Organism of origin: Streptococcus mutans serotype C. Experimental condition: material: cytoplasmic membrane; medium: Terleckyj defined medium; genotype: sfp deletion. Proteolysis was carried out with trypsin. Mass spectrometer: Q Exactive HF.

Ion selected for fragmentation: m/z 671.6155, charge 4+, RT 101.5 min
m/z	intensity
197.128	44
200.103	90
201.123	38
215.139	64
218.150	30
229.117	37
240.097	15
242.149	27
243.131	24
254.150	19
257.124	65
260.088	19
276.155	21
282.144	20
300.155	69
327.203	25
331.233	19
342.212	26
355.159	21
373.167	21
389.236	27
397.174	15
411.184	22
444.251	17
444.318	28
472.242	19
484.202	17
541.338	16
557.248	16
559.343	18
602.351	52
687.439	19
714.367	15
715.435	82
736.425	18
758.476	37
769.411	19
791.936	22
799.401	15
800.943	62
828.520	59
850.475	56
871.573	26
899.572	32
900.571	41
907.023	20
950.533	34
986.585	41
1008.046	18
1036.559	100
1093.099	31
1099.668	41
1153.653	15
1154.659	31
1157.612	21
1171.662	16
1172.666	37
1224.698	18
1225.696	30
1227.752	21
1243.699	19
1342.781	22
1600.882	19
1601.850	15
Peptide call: AQGIEIGDSLVEEDKLDIAKDLLAK
Assignment confidence: very high
Competing matches: none in contention
PTMs: none | Precursor mass error: +0.1 ppm | Intensity explained: 52% | Bonds covered: 20 of 24 | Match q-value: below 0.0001 | From protein: Phosphoglycerate kinase (pgk, Q8DVV2) | Taxon: Streptococcus mutans | Measured neutral mass: 2682.433 Da
Assigned peaks: b2 at 200.103, y2-NH3 at 201.123, y2 at 218.150, int VE at 229.117, b3-NH3 at 240.097, b3 at 257.124, int GDS at 260.088, int GIE-H2O at 282.144, int GIE at 300.155, y3 at 331.233, y4 at 444.318, int DKLD at 472.242, y5-H2O at 541.338, y5 at 559.343, y6 at 687.439, y13++ at 736.425, y7 at 758.476, y14-H2O++ at 791.936, y14++ at 800.943, y15++ at 850.475, y16++ at 907.023, y17++ at 950.533, y9 at 986.585, y18++ at 1008.046, y19++ at 1036.559, y20++ at 1093.099, y10 at 1099.668, y21++ at 1157.612, y12 at 1342.781, y14 at 1600.882